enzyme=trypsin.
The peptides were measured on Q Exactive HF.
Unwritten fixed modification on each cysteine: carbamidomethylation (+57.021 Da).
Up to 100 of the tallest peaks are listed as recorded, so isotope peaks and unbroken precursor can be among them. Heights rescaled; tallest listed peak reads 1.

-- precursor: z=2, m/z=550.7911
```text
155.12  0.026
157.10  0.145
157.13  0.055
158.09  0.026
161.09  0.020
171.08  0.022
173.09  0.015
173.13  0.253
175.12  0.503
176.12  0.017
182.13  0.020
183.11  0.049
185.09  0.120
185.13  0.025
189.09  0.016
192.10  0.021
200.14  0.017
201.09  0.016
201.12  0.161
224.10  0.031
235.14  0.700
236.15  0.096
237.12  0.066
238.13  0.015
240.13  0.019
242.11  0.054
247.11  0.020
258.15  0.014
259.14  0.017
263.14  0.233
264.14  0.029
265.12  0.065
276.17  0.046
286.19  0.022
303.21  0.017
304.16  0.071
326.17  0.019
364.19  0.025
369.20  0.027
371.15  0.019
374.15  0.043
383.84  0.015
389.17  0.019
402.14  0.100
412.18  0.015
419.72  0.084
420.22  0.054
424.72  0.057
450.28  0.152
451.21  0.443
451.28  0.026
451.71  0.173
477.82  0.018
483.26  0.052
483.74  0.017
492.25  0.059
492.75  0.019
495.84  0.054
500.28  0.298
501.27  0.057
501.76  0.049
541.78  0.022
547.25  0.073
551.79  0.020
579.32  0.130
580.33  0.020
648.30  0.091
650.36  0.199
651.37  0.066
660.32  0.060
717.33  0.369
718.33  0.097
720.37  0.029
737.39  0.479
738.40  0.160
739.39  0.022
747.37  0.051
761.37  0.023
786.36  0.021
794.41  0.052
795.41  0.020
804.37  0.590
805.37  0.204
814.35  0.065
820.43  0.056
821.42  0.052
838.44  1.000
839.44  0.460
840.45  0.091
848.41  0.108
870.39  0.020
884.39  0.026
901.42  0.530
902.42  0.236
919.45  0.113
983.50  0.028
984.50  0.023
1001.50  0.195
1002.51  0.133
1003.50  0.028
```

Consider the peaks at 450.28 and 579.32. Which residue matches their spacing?
Between the peaks lies a gap of 129.04, matching glutamate (E), for which the residue mass is 129.04.

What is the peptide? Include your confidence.
1. VYTSAEFKR (99%)

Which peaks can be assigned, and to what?
158.09 = y1-NH3, 161.09 = internal TS-CO, 171.08 = internal TS-H2O, 173.09 = internal AE-CO, 175.12 = y1, 176.12 = y1 isotope, 189.09 = internal TS, 201.09 = internal AE, 235.14 = a2, 236.15 = a2 isotope, 237.12 = internal YT-CO, 238.13 = internal YT-CO isotope, 247.11 = internal YT-H2O, 263.14 = b2, 264.14 = b2 isotope, 265.12 = internal YT, 276.17 = internal FK, 286.19 = y2-NH3, 303.21 = y2, 364.19 = b3, 369.20 = y6^2, 389.17 = internal TSAE, 419.72 = y7^2, 420.22 = y7^2 isotope, 450.28 = y3, 451.21 = b4, 492.25 = y8-H2O^2, 492.75 = y8-H2O^2 isotope, 541.78 = parent-H2O^2, 579.32 = y4, 580.33 = y4 isotope, 650.36 = y5, 651.37 = y5 isotope, 720.37 = y6-NH3, 737.39 = y6, 738.40 = y6 isotope, 739.39 = y6 2nd isotope, 820.43 = y7-H2O, 821.42 = y7-NH3, 838.44 = y7, 839.44 = y7 isotope, 840.45 = y7 2nd isotope, 983.50 = y8-H2O, 984.50 = y8-H2O isotope, 1001.50 = y8, 1002.51 = y8 isotope

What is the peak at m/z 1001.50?
m/z 1001.50 is assigned as y8, that is, the last 8 residues (YTSAEFKR), charge 1+.

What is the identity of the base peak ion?
m/z 838.44 = y7; the last 7 residues (TSAEFKR), charge 1+.

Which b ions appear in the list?
b2, b3 and b4.

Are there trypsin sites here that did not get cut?
Missed cleavages: 1; C-terminal to K8.